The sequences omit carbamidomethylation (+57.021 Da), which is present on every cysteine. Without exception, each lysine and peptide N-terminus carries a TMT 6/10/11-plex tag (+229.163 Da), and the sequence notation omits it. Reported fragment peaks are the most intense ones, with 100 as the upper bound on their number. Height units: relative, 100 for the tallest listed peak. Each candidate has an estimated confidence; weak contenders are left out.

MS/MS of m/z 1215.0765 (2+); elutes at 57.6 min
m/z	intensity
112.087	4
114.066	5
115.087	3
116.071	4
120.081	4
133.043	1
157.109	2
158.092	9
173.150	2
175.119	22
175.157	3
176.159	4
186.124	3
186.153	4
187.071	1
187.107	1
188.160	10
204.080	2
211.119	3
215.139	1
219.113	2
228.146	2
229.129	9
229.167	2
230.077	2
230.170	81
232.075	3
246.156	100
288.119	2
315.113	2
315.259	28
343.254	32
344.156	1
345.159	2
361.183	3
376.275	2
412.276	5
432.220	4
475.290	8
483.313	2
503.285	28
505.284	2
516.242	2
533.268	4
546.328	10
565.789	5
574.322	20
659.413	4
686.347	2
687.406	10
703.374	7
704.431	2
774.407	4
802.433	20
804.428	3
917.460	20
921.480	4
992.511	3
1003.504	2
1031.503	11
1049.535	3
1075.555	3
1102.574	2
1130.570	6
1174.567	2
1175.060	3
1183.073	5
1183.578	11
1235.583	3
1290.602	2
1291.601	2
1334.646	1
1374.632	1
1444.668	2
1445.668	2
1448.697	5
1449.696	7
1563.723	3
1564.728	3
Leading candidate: ICALDDNVCM[Oxidation]AFAGLTADAR
Probability: 0.99
Modified residues: oxidation on M10; Formula: C98[13C]4H166N27[15N]O34S3; Intensity explained: 88%; Backbone bonds with an ion: 18 of 19; Source protein: Proteasome subunit alpha type-7 (Psma7, Q9Z2U0); Residues: 62-81; Organism: Mus musculus; Neutral mass: 2428.138 Da
Marked peaks: {"y1": 175.119, "y2": 246.156, "y3": 361.183, "y4": 432.220, "y5": 533.268, "y7": 703.374, "y8": 774.407, "y9": 921.480, "y10": 992.511, "b1": 343.254, "b2": 503.285, "b3": 574.322, "b4": 687.406, "b5": 802.433, "b6": 917.460, "b7": 1031.503, "b8": 1130.570, "b9": 1290.602, "y1-H2O": 157.109, "y1-NH3": 158.092, "y2-H2O": 228.146, "y2-NH3": 229.129, "y3-NH3": 344.156, "y5-NH3": 516.242, "y7-NH3": 686.347, "y11-CH4SO": 1075.555, "y12-CH4SO": 1235.583, "y13-CH4SO": 1334.646, "y14-CH4SO": 1448.697, "y15-CH4SO": 1563.723, "b11-CH4SO": 1444.668, "a1": 315.259, "a2": 475.290, "a3": 546.328, "a4": 659.413, "a7": 1003.504, "a8": 1102.574, "precursor-CH4SO++": 1183.073, "internal-AD": 187.071, "internal-CA-CO": 204.080, "internal-LT": 215.139, "internal-AF": 219.113, "internal-DN": 230.077, "internal-CA": 232.075, "internal-TAD": 288.119, "internal-CAL": 345.159, "Imm-R-NH3": 112.087, "Imm-F": 120.081, "Imm-C(cam)": 133.043, "intact tag": 230.170, "precursor-CH4SO++ 13C": 1183.578, "b9 13C": 1291.601, "b11-CH4SO 13C": 1445.668, "y14-CH4SO 13C": 1449.696, "y15-CH4SO 13C": 1564.728}

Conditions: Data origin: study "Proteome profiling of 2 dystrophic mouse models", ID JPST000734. Sample species: Mus musculus. The sample: strain: C57BL/6 background; material: tibialis anterior muscle; health: mixed: healthy and Duchenne muscular dystrophy models; multiplexed genotypes: wild type, mdx, mdx52 (3 mice each); fraction: IEF fraction 08. The peptides result from digestion with trypsin. Instrument and fragmentation method: Q Exactive, HCD.